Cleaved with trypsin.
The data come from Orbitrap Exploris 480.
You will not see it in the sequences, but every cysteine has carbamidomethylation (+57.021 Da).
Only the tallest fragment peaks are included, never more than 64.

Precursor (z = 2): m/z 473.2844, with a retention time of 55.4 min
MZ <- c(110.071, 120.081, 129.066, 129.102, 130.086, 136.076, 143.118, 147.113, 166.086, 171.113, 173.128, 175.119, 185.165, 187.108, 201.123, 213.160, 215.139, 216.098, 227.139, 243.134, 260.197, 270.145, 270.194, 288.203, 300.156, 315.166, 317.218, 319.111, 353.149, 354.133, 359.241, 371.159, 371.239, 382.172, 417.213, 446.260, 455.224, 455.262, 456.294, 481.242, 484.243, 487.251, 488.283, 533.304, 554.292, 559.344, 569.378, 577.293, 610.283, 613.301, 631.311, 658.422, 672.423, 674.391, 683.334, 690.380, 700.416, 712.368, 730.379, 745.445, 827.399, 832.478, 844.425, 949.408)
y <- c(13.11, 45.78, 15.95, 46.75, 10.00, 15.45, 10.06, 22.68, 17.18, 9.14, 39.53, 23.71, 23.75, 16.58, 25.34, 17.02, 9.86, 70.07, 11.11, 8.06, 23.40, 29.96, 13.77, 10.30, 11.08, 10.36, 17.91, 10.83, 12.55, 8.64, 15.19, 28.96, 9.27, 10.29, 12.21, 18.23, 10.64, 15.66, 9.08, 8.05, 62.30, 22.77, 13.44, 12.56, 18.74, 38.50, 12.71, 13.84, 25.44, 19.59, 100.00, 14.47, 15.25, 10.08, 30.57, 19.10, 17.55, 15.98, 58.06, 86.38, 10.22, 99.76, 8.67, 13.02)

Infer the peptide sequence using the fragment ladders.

The precursor sits at m/z 473.2844 with charge 2+, so the neutral mass is 944.554 Da.

y ladder, read from the C-terminal end, beginning with water plus a proton (19.018):
y1 147.113: +128.095 = K
y2 260.197: +113.084 = L/I
y3 317.218: +57.021 = G
y4 446.260: +129.042 = E
y5 559.344: +113.084 = L/I
y7 745.445: +186.101 = a gap consistent with S + V
y8 832.478: +87.033 = S
The whole peptide (MH+) lies 113.08 above the last y ion, matching L/I

From these steps alone: LS[gap 186.101]LEGLK. Any L could be I.

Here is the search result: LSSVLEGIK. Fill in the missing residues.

Gap 186.101 -> SV (186.100)
Calculated mass 944.554 Da; observed 944.554 Da.

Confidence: firm, 99%
Fragment ions:
mz,ion
147.11,y1
260.20,y2
317.22,y3
446.26,y4
559.34,y5
745.45,y7
832.48,y8
201.12,b2
129.10,y1-H2O
130.09,y1-NH3
270.15,b3-H2O
173.13,a2
300.16,internal LEG